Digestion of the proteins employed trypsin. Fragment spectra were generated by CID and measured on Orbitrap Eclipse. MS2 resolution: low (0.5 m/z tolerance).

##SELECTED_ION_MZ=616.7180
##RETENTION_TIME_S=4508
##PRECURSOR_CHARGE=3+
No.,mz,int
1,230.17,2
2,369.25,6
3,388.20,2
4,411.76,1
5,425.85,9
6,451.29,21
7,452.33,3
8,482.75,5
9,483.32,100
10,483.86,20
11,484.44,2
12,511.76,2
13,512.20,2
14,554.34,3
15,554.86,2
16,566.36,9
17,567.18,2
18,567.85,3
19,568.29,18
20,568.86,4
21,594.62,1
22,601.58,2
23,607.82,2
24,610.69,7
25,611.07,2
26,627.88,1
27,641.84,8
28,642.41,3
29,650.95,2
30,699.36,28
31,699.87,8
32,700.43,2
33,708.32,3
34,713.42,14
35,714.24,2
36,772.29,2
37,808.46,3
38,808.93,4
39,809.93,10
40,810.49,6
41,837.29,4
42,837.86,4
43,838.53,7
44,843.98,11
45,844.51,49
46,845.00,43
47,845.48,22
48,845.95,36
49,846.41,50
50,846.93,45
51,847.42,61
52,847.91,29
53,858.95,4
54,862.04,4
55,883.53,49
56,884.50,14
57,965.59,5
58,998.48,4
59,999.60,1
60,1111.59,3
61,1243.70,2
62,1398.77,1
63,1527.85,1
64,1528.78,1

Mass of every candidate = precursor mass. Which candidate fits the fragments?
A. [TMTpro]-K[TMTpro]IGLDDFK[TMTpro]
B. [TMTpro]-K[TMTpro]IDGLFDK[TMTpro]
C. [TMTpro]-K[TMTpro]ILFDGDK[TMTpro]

Answer: B ([TMTpro]-K[TMTpro]IDGLFDK[TMTpro]). Count of matched b and y ions: 8 for A, 14 for B and 9 for C.

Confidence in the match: 99%
Fragment matches:
ion	m/z
b3++	483.32
y5	883.53
b7++	699.36
y1	451.29
b5++	568.29
y3	713.42
y5 M+1	884.50
y2	566.36
b2++	425.85
b6++	641.84
b1++	369.25
b3	965.59
y6	998.48
y4-H2O	808.46
y7	1111.59
y1 M+1	452.33
b4++	511.76
y2 M+1	567.18
y3 M+1	714.24
y6 M+1	999.60